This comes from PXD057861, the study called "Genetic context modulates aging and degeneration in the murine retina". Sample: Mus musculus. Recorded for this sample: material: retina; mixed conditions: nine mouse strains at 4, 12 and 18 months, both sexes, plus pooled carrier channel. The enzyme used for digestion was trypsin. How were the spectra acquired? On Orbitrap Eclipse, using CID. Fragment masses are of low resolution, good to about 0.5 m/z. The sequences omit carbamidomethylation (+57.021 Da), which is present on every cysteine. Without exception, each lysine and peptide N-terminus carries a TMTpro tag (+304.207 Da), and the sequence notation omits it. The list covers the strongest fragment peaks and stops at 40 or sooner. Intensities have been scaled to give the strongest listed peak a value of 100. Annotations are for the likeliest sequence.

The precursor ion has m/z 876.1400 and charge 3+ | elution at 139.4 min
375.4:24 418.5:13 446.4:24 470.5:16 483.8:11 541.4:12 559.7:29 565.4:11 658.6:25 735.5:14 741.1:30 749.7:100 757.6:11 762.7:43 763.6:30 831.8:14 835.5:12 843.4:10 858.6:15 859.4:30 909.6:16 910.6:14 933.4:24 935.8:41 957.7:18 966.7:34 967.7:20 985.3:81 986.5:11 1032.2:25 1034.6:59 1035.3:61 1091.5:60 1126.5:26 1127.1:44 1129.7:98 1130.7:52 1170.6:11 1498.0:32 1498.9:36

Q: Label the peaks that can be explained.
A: {"375.4": "y3 +SLR", "446.4": "y4 +A", "559.7": "y5 +L", "658.6": "y6 +V", "757.6": "y7 +V", "957.7": "y9 +AE", "1498.0": "y14", "749.7": "y14++", "859.4": "y16++ +GY", "933.4": "y17++ +F", "418.5": "b1 +I", "762.7": "b5", "909.6": "b6 +F", "966.7": "b7 +G", "1129.7": "b8 +Y", "735.5": "b11++ +PNE", "835.5": "b13++ +EA", "935.8": "b15++ +AE", "985.3": "b16++ +V", "1034.6": "b17++ +V", "1091.5": "b18++ +L", "541.4": "y5-H2O", "967.7": "b7 iso1", "1130.7": "b8 iso1", "1498.9": "y14 iso1"}

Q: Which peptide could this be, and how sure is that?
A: ISTGVFGYPNEEAAEVVLASLR - 99%